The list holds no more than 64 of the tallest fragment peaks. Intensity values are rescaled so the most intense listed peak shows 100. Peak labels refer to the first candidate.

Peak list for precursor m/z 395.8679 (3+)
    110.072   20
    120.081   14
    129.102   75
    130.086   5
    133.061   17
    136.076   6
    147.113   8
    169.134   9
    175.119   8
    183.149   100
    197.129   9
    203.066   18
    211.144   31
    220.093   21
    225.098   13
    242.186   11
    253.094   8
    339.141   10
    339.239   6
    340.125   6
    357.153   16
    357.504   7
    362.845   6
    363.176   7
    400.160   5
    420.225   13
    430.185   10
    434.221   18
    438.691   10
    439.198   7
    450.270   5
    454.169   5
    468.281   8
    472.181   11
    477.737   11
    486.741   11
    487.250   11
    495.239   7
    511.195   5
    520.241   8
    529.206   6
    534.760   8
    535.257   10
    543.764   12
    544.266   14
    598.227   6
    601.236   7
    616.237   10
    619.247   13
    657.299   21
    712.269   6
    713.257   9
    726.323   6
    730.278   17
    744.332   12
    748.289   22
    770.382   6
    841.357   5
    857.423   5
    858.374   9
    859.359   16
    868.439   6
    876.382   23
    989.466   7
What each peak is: y1+ = 133.061, y2+ = 220.093, y3+ = 357.153, y4+ = 472.181, y5+ = 619.247, y6+ = 748.289, y7+ = 876.382, y7++ = 438.691, y8+ = 989.466, y8++ = 495.239, y9++ = 543.764, y9+++ = 362.845, b2+ = 197.129, y2-NH3+ = 203.066, y3-H2O+ = 339.141, y3-NH3+ = 340.125, y4-H2O+ = 454.169, y5-H2O+ = 601.236, y6-H2O+ = 730.278, y7-H2O+ = 858.374, y7-NH3+ = 859.359, y7-NH3++ = 430.185, y9-H2O++ = 534.760, y9-NH3++ = 535.257, b4-NH3++ = 211.144, a2+ = 169.134, int. HS = 225.098, int. LK = 242.186, int. DH = 253.094, int. PLK = 339.239, int. FDH = 400.160, int. PLKE = 468.281, int. KEFD = 520.241, int. EFDH = 529.206, imm(H) = 110.072, imm(F) = 120.081, y9+++ M+1 = 363.176, y9++ M+1 = 544.266
Candidate: VPLKEFDHSN
Estimated probability: 99%
Error: -0.6 ppm
Share of listed intensity explained: 54%
Organism: Homo sapiens
Neutral mass: 1184.582 Da

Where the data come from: Sampled organism(s): Homo sapiens. For these spectra the fragmentation method was HCD.